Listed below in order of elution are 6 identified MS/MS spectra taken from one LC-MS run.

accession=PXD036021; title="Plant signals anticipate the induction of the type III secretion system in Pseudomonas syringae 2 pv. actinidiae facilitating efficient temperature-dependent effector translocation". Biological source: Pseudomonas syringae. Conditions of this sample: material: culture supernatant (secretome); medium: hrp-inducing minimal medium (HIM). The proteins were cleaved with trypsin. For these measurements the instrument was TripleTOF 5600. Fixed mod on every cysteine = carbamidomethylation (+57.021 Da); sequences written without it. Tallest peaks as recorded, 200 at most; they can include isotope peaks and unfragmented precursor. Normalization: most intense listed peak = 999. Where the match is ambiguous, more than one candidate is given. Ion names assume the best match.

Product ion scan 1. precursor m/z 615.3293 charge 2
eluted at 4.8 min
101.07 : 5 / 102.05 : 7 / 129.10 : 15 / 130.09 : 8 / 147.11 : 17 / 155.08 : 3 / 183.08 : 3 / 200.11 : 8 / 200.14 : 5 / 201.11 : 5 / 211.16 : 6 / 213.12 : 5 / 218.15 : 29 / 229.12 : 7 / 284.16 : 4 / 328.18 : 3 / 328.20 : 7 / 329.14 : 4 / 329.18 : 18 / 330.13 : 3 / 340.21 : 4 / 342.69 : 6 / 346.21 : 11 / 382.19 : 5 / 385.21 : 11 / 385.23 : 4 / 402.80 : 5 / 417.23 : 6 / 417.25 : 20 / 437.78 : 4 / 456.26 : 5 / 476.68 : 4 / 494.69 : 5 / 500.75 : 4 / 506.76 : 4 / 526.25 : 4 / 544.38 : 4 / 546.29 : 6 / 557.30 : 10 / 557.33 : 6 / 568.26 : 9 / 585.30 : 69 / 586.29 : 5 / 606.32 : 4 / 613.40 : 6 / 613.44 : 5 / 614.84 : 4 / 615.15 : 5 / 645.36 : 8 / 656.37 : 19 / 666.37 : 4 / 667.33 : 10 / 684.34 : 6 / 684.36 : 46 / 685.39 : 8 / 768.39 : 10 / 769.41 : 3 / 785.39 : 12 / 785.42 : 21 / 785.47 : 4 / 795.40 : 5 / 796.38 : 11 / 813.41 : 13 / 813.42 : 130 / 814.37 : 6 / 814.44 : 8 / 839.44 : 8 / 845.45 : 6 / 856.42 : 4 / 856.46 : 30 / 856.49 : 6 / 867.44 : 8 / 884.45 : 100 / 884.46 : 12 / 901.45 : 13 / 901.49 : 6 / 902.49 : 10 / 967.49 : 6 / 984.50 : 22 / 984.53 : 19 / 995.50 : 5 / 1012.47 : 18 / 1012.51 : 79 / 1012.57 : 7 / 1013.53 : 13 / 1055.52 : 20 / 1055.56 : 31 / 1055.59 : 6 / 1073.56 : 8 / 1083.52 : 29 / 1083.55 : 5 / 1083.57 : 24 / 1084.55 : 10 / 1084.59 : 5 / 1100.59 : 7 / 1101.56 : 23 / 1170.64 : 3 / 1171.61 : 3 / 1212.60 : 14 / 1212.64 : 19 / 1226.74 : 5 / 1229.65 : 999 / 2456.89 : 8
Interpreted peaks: 147.11 y1; 218.15 y2; 346.21 y3; 417.25 y4; 546.29 y5; 645.36 y6; 845.45 y8; 1073.56 y10; 385.21 b3; 456.26 b4; 585.30 b5; 684.36 b6; 342.69 b6(2+); 813.41 b7; 884.45 b8; 1012.51 b9; 506.76 b9(2+); 1083.55 b10; 129.10 y1-H2O; 130.09 y1-NH3; 328.20 y3-H2O; 329.18 y3-NH3; 1055.52 y10-H2O; 568.26 b5-NH3; 667.33 b6-NH3; 795.40 b7-H2O; 796.38 b7-NH3; 867.44 b8-NH3; 557.30 a5; 856.46 a8; 606.32 parent-H2O(2+); 1229.65 parent; 330.13 int. EAE; 102.05 imm E
Best candidate: RVEAEVEAQAK, probability 99%
Modifications: none
Backbone bonds with an ion: 9 of 10
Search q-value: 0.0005

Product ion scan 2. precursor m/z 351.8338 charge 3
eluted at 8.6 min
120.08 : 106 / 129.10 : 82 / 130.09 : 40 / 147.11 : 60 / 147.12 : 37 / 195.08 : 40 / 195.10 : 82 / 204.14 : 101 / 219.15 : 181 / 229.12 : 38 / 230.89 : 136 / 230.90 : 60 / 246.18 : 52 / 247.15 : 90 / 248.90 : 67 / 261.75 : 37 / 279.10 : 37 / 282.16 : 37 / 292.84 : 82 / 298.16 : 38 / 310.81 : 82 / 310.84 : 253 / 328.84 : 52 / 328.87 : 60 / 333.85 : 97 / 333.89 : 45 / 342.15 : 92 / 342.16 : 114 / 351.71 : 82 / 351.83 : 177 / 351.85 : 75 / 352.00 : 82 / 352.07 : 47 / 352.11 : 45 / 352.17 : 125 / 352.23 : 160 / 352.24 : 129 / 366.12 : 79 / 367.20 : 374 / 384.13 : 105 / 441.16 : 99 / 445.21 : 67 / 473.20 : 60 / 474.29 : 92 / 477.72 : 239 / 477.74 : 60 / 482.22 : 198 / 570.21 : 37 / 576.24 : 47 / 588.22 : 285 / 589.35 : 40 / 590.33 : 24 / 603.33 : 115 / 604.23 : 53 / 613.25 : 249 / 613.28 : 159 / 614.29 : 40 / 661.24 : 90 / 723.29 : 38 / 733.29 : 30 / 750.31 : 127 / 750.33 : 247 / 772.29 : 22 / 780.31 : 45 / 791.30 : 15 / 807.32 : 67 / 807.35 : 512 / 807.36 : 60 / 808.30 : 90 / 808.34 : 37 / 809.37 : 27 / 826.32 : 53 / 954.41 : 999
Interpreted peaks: 147.11 y1; 367.20 y3; 482.22 y4; 613.25 y5; 750.33 y6; 807.35 y7; 954.41 y8; 129.10 y1-H2O; 733.29 y6-NH3; 219.15 a2; 351.83 parent(3+); 279.10 int. DY; 384.13 int. HMD; 441.16 int. GHMD; 120.08 imm F
Best candidate: VFGHMDYGK, probability 99%
Modifications: none
Backbone bonds with an ion: 7 of 8
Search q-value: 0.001

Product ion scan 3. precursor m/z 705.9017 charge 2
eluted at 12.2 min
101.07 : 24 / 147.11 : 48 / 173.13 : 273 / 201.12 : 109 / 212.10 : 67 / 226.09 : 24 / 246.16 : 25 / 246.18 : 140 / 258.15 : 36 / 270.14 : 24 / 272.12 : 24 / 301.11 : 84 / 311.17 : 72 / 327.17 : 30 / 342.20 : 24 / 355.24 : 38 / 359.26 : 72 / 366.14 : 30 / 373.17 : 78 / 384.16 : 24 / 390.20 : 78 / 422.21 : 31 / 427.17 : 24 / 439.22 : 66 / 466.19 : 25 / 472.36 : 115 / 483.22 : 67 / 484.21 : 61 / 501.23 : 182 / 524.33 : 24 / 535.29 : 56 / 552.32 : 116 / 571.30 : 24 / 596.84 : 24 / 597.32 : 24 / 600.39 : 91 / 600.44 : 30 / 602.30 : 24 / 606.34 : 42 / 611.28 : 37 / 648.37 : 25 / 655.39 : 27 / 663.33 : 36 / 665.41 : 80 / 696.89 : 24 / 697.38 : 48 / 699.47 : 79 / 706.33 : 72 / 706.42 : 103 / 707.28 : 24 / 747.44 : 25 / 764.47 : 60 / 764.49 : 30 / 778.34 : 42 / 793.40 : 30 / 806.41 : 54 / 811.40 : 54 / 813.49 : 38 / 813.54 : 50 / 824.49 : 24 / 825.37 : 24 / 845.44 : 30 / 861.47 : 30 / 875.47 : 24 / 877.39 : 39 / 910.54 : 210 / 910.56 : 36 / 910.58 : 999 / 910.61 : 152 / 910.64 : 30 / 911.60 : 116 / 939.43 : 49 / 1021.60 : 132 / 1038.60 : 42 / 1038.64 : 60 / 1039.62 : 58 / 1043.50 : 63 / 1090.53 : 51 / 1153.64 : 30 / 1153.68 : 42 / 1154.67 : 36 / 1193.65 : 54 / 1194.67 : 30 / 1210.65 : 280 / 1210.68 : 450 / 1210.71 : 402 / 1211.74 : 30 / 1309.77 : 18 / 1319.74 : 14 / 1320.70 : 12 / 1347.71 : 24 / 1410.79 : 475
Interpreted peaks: 147.11 y1; 246.18 y2; 359.26 y3; 472.36 y4; 699.47 y6; 910.58 y8; 1038.64 y9; 1153.64 y10; 1210.68 y11; 1309.77 y12; 655.39 y12(2+); 201.12 b2; 258.15 b3; 373.17 b4; 501.23 b5; 811.40 b8; 1021.60 y9-NH3; 1193.65 y11-NH3; 596.84 y11-H2O(2+); 597.32 y11-NH3(2+); 483.22 b5-H2O; 484.21 b5-NH3; 793.40 b8-H2O; 173.13 a2; 696.89 parent-H2O(2+); 697.38 parent-NH3(2+); 1410.79 parent; 212.10 int. PN; 301.11 int. GDQ; 311.17 int. PNV; 355.24 int. QLI
Best candidate: TVGDQPNVQLIVK, probability 99%
Modifications: none
Backbone bonds with an ion: 11 of 12
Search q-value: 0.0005

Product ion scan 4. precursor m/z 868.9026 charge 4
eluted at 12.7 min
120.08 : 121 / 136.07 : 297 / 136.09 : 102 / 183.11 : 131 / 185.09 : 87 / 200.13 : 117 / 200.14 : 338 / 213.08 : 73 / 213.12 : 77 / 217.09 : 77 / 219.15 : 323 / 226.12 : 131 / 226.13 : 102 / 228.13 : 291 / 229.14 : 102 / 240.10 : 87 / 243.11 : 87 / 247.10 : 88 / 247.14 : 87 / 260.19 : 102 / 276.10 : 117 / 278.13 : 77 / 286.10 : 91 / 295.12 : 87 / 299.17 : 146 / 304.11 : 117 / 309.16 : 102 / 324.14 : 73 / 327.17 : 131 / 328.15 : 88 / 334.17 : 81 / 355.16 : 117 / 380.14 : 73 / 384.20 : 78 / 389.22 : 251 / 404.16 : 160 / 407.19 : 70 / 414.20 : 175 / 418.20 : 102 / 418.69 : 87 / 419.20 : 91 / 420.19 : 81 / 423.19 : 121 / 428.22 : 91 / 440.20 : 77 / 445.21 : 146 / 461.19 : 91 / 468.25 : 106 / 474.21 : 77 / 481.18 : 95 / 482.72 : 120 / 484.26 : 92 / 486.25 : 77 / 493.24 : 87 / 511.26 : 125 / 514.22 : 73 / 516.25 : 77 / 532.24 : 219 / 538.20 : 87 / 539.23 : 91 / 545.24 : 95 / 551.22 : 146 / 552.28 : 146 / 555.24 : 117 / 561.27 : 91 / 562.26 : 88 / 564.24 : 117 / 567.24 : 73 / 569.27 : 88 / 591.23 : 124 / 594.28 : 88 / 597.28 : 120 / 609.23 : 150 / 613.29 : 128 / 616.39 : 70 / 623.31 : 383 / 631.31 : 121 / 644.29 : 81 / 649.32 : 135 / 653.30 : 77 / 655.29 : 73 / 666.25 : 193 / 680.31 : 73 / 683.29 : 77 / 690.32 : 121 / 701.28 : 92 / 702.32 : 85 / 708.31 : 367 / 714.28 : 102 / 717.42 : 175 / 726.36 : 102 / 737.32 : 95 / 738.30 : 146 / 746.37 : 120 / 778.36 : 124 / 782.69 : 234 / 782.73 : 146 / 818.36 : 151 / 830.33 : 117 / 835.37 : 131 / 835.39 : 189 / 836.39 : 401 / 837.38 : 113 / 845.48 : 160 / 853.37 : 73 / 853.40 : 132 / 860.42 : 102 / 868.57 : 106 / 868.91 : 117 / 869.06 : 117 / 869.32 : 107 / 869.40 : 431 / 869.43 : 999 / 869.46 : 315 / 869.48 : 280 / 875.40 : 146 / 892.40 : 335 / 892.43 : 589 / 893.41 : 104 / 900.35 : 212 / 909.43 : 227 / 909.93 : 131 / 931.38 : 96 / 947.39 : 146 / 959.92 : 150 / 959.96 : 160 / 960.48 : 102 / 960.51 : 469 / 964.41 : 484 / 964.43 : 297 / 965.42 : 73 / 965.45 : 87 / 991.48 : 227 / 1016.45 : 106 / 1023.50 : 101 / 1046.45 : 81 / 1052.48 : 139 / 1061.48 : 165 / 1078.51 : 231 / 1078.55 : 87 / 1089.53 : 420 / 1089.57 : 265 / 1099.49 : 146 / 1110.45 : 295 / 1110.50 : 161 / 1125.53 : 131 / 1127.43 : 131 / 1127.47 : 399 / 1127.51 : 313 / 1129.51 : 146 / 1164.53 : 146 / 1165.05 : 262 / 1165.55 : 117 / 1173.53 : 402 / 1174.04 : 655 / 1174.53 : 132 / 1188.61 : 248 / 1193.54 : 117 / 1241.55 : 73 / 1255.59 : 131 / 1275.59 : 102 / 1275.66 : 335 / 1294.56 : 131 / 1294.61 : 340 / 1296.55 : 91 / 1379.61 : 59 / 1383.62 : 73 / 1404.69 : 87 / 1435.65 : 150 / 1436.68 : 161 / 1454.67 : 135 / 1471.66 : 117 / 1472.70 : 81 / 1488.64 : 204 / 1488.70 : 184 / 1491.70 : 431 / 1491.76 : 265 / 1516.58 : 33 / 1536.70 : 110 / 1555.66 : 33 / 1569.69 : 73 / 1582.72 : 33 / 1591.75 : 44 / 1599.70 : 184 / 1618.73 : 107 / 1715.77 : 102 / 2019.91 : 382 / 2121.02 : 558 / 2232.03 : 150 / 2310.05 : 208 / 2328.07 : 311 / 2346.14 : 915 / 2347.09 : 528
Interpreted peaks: 389.22 y3; 552.28 y4; 623.31 y5; 835.39 y7; 418.20 y7(2+); 892.43 y8; 991.48 y9; 1078.51 y10; 1193.54 y11; 597.28 y11(2+); 1294.61 y12; 1488.64 y14; 909.43 y17(2+); 959.96 y18(2+); 2019.91 y19; 1173.53 y22(2+); 782.69 y22(3+); 228.13 b2; 299.17 b3; 414.20 b4; 561.27 b5; 708.31 b6; 964.43 b8; 1127.47 b9; 1241.55 b22(2+); 1599.70 b29(2+); 875.40 y8-NH3; 1061.48 y10-NH3; 1471.66 y14-NH3; 1052.48 y20-NH3(2+); 2232.03 y21-NH3; 2328.07 y22-H2O; 1164.53 y22-H2O(2+); 1165.05 y22-NH3(2+); 818.36 b7-H2O; 947.39 b8-NH3; 1110.45 b9-NH3; 1435.65 b12-H2O; 1536.70 b13-H2O; 1591.75 b14-CH4SO; 200.14 a2; 1099.49 a9; 309.16 int. PQT-H2O; 327.17 int. PQT; 404.16 int. M[Oxidation]QQ; 481.18 int. ADFM[Oxidation]; 120.08 imm F; 136.07 imm Y; 229.14 b2 13C; 909.93 y17(2+) 13C; 1165.55 y22-NH3(2+) 13C; 1174.04 y22(2+) 13C
Best candidate: NLADFM[Oxidation]QQYPQTTTTVEGHTDSVGPDAYNQK, probability 99%
Modifications: oxidation on M6
Backbone bonds with an ion: 21 of 30
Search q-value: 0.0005

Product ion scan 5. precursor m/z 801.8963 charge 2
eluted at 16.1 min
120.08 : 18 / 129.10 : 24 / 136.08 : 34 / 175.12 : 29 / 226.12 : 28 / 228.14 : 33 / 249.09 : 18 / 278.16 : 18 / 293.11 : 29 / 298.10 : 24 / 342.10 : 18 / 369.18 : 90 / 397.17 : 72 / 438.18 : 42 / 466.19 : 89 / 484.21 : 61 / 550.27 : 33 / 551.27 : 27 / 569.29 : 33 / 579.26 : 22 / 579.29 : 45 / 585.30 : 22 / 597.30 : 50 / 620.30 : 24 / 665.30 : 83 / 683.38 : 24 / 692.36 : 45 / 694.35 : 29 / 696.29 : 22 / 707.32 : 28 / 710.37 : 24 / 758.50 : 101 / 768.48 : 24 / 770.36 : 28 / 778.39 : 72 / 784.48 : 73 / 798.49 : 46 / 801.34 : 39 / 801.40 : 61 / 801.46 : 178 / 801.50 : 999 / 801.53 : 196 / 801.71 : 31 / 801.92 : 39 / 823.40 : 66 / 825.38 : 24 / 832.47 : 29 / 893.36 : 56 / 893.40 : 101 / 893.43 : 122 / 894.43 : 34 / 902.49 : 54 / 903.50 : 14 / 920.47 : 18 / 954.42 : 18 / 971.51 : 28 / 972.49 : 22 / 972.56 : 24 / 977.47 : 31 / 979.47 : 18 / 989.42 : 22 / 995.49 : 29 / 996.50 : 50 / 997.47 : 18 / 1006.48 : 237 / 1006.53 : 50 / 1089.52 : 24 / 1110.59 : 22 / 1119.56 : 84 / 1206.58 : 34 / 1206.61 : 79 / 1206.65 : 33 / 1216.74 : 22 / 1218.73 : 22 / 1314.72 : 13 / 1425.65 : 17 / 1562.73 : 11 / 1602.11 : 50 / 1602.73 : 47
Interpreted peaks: 278.16 y2; 550.27 y5; 665.30 y6; 893.40 y8; 1006.48 y9; 1119.56 y10; 1206.61 y11; 298.10 b3; 397.17 b4; 484.21 b5; 597.30 b6; 710.37 b7; 129.10 y1-H2O; 466.19 b5-H2O; 579.29 b6-H2O; 692.36 b7-H2O; 920.47 b9-H2O; 1206.58 b12-H2O; 369.18 a4; 569.29 a6
Best candidate: [Gln->pyro-Glu]-QEGVSIIDIDNGTMK, probability 90%
Modifications: cyclisation to pyroglutamate on the N-terminus
Backbone bonds with an ion: 8 of 14
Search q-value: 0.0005

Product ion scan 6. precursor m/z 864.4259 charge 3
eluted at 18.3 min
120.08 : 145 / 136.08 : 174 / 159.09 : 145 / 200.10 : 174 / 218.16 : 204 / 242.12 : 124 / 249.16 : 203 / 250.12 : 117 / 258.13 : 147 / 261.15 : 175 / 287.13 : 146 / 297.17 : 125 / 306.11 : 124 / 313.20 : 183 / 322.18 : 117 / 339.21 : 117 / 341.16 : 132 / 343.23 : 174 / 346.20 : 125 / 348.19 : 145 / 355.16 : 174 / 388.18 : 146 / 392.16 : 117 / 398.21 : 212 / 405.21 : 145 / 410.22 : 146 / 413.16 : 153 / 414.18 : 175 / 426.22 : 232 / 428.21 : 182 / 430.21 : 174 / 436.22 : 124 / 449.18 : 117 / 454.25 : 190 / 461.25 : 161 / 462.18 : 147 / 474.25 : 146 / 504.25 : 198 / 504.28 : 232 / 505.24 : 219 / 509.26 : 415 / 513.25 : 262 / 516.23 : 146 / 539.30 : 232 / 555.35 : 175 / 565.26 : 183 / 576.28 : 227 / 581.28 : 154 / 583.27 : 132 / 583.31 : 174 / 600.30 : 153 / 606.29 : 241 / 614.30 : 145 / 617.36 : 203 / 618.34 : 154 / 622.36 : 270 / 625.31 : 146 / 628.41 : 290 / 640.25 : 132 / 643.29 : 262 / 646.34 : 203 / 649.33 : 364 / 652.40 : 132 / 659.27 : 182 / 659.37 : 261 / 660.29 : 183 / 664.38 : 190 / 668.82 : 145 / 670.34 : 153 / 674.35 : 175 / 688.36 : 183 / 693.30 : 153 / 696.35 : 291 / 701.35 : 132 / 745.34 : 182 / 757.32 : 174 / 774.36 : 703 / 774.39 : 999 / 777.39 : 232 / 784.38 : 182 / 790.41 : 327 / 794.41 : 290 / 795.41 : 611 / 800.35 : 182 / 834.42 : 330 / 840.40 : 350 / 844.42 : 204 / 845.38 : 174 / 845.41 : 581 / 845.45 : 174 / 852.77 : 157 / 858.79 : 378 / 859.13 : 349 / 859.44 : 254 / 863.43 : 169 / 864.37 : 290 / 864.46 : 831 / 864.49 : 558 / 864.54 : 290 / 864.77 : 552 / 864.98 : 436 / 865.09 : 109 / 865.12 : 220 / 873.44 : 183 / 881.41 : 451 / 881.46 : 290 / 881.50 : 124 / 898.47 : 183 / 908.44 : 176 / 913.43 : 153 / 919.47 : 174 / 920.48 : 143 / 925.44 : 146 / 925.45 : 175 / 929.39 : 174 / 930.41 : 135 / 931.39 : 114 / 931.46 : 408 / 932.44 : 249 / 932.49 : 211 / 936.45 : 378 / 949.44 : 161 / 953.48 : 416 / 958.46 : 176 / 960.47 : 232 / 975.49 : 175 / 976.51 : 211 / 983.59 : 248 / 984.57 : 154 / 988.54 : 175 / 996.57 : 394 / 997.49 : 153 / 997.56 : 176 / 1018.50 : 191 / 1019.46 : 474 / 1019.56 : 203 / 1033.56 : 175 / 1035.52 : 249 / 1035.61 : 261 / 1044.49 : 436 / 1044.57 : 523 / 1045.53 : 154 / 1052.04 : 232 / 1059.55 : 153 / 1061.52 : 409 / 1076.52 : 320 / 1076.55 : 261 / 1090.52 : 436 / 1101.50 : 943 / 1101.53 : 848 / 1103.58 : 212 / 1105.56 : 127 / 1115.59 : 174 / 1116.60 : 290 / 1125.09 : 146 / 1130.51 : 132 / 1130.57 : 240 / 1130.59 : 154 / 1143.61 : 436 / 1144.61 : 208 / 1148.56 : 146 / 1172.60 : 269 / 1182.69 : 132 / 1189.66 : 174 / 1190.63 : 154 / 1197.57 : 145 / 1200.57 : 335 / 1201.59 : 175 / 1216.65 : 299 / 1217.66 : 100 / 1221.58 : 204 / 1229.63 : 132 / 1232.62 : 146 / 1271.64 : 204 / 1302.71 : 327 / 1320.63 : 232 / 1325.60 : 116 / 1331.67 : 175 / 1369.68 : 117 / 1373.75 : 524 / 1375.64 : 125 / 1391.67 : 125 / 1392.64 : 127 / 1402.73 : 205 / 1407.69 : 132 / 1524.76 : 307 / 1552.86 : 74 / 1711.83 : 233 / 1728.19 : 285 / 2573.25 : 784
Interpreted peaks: 509.26 y4; 622.36 y5; 794.41 y7; 1044.49 y9; 1101.53 y10; 1200.57 y11; 1271.64 y12; 777.39 b7; 1061.52 b10; 1221.58 b11; 1320.63 b12; 1391.67 b13; 249.16 a2
Best candidate: YISDLANGNICVAVGYSGDIYQAK, probability 90%
Modifications: only the fixed ones
Backbone bonds with an ion: 10 of 23
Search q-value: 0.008